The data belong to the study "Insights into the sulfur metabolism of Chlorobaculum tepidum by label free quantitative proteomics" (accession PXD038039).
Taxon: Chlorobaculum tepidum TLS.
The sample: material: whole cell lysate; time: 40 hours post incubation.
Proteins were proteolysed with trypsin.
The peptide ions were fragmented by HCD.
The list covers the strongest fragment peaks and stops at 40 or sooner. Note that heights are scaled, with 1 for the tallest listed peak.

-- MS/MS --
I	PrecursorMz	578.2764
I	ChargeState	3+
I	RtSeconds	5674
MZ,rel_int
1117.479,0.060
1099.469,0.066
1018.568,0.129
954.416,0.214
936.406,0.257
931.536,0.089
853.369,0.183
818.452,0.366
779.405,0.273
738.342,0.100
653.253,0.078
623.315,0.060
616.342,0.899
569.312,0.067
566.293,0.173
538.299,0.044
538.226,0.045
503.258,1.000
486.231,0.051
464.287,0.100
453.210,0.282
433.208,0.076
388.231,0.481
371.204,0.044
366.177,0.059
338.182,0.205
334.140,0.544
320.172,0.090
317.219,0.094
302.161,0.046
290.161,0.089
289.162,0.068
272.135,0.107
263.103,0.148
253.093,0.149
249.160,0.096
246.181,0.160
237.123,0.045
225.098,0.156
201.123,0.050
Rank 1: SIHDIGDDTYIDVNR, probability 99%
Chemical formula: C73H113N21O28
Monoisotopic mass: 1731.8064 Da
Intensity explained: 70%
Cleavages seen: 12 of 14
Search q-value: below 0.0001
Source protein: Aspartyl/glutamyl-tRNA(Asn/Gln) amidotransferase subunit B (gatB, Q8KAE8)
Fragment ions: [(503.258, "y4"), (616.342, "y5"), (388.231, "y3"), (453.210, "b4"), (779.405, "y6"), (936.406, "b9-H2O"), (954.416, "b9"), (338.182, "b3"), (853.369, "b8"), (566.293, "b5"), (225.098, "int. HD-CO"), (253.093, "int. HD"), (272.135, "y2-NH3"), (738.342, "b7"), (320.172, "b3-H2O"), (289.162, "y2"), (1099.469, "b10-H2O"), (623.315, "b6"), (1117.479, "b10"), (366.177, "int. IHD"), (486.231, "y4-NH3"), (201.123, "b2"), (538.299, "a5"), (371.204, "y3-NH3")]